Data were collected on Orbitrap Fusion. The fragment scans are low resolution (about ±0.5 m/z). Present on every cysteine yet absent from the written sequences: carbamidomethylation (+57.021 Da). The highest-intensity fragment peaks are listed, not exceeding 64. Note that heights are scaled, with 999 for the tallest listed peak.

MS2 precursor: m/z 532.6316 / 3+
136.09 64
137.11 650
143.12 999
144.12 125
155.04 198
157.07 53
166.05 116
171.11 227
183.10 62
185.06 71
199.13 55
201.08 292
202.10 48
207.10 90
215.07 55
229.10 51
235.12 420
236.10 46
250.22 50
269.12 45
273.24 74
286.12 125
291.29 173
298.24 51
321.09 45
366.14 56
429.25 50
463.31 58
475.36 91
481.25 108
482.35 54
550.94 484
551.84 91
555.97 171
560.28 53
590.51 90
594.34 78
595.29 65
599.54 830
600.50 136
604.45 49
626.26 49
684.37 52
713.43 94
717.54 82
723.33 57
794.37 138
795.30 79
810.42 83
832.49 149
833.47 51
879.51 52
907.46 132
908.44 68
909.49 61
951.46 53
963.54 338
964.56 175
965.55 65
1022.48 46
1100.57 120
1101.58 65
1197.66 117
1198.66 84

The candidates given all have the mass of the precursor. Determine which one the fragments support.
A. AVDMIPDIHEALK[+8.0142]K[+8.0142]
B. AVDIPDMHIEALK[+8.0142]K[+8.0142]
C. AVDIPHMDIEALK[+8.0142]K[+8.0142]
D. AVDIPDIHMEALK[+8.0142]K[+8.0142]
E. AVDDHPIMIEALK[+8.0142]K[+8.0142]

Selected: C, AVDIPHMDIEALK[+8.0142]K[+8.0142]. b and y ion matches: 8 for A, 13 for B, 16 for C, 11 for D and 10 for E.

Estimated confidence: confident, 99%
Fragment annotation:
y(1)-H2O 137.11
a(2) 143.12
y(1) 155.04
b(2) 171.11
y(2)-H2O 273.24
b(3) 286.12
y(2) 291.29
y(4) 475.36
b(13)^3 481.25
y(9)^2 550.94
y(10)-H2O^2 590.51
y(10)^2 599.54
y(5) 604.45
y(12)^2 713.43
y(6) 717.54
y(7) 832.49
y(7) isotope 833.47
b(8) 879.51
y(8) 963.54
y(8) isotope 964.56
y(9) 1100.57
y(9) isotope 1101.58
y(10) 1197.66
y(10) isotope 1198.66